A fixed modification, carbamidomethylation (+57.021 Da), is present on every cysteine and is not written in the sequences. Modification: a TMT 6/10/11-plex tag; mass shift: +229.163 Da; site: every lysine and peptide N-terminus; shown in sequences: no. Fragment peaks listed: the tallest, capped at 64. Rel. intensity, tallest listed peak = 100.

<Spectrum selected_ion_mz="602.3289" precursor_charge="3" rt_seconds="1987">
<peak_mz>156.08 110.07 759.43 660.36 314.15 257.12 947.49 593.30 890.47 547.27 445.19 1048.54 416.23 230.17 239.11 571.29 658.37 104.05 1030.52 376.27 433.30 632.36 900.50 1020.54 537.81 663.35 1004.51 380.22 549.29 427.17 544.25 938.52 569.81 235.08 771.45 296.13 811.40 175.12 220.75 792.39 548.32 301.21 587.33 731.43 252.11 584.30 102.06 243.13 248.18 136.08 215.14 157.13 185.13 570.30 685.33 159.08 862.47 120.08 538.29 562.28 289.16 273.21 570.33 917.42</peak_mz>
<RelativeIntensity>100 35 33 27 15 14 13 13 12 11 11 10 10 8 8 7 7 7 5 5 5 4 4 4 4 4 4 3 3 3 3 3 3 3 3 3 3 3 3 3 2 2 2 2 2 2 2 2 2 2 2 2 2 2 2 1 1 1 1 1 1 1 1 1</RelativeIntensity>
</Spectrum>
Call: GNSVAIEIEDDGK
Reliability: 90%
Mods: only the fixed ones; Formula: C71[13C]8H131N17[15N]2O28; Precursor mass error: +1.6 ppm; Share of listed intensity explained: 10%; Bonds covered: 9 of 12; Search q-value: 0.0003; Species: Oceanidesulfovibrio marinus; Neutral mass: 1803.965 Da; Order not shown by the fragments: G1-V4
Fragment ions: 102.06 (imm. E); 230.17 (whole tag); 376.27 (y1); 433.30 (y2); 548.32 (y3); 570.30 (b4-NH3); 587.33 (b4); 658.37 (b5); 663.35 (y4); 771.45 (b6); 792.39 (y5); 900.50 (b7)

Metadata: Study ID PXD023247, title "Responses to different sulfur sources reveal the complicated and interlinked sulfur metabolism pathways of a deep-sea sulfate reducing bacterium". Origin (species): Oceanidesulfovibrio marinus. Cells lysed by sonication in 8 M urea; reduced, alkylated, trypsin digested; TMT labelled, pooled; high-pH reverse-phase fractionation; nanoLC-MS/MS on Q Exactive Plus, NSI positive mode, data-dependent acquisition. Experimental condition: run type: fraction series; strain: CS1; material: cells. Protease: trypsin. Which instrument and fragmentation? Q Exactive Plus and HCD.